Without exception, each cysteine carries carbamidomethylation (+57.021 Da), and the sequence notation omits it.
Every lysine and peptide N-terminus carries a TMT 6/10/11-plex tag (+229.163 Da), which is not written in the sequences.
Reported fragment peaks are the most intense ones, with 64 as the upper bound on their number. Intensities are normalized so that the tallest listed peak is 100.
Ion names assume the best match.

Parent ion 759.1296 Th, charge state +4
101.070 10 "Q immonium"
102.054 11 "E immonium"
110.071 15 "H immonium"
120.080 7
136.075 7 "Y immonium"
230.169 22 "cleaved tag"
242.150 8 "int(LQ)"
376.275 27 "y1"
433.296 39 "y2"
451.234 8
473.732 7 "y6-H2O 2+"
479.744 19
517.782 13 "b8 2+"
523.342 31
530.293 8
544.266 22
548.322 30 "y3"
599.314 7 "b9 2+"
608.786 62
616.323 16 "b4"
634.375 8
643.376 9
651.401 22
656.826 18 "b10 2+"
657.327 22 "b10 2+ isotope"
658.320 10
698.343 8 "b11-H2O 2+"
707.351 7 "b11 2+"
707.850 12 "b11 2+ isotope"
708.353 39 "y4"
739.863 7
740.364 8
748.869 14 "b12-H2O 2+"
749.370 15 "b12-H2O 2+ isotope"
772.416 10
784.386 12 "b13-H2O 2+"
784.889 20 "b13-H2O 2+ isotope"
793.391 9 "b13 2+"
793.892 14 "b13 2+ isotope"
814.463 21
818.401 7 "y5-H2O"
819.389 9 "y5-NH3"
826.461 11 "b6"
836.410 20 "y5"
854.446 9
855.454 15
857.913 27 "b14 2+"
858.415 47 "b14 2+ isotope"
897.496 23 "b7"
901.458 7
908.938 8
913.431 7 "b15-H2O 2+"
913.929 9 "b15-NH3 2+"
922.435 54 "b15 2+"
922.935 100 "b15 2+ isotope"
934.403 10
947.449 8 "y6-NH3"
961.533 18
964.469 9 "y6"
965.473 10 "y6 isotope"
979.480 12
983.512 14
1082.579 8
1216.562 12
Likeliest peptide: NASNPLAHYDTTAEEILQQCDGK
Posterior probability: 99%
Modified residues: only the fixed ones
Chemical formula: C123[13C]8H207N33[15N]2O45S
Mass error: -0.7 ppm
Backbone bonds with an ion: 16 of 22
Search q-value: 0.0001
Protein match: Cystathionine beta-synthase (CBS, A0ABI7ZK01)
Location: 464-486
Species: Felis catus

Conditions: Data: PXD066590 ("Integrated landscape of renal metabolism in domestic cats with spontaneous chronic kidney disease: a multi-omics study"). Species: Felis catus. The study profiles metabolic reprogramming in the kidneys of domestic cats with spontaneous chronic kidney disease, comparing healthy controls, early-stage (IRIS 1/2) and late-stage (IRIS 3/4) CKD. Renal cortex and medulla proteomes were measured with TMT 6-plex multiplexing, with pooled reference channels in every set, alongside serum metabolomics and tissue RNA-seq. Sample details: material: kidney cortex. Peptides were generated by digestion with trypsin. Instrument used: Orbitrap Fusion Lumos.